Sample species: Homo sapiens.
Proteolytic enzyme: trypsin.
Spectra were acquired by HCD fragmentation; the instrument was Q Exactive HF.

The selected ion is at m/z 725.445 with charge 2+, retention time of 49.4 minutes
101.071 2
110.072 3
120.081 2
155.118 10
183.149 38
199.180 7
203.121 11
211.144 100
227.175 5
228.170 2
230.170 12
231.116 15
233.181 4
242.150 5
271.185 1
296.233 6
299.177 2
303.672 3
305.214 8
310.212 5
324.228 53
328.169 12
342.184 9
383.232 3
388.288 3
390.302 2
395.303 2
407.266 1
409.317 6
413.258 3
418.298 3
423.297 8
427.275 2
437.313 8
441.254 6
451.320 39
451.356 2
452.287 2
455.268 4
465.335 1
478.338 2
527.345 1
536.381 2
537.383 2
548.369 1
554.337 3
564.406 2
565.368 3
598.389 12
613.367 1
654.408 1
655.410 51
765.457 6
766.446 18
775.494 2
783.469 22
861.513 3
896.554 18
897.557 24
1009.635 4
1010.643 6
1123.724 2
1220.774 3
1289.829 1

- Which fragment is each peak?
  y1 at 451.320, y2 at 598.389, y3 at 655.410, y4 at 783.469, y5 at 896.554, y6 at 1009.635, b2 at 231.116, b3 at 328.169, b4 at 441.254, b5 at 554.337, y4-H2O at 765.457, y4-NH3 at 766.446, a2 at 203.121, a4 at 413.258, internal PLI at 324.228, internal MPL at 342.184, internal PLII at 437.313, internal MPLI at 455.268, internal PLIIQ at 565.368, Imm-Q at 101.071, Imm-F at 120.081, cleaved tag at 305.214

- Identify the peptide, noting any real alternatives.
  * VMPLIIQGFK(tmtpro): secure

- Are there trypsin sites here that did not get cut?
  None.